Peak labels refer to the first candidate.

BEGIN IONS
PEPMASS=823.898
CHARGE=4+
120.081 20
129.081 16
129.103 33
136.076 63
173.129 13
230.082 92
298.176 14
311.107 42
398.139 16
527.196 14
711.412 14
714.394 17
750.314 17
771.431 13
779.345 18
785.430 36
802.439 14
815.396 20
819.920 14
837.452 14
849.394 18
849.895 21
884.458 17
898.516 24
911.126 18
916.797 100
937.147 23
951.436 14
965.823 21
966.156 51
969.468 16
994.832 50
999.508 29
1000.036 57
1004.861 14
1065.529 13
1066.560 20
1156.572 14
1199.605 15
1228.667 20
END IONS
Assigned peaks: -
Proposed peptide: unidentified
Observed mass: 3291.563 Da

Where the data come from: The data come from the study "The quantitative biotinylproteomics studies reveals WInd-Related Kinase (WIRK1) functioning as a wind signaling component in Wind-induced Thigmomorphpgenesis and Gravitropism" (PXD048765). Derived from Arabidopsis thaliana. Recorded for this sample: material: aerial parts; treatment: wind 4 m/s for 5 min; genotype: MKK1-TurboID transgenic. The instrument used was Orbitrap Fusion Lumos.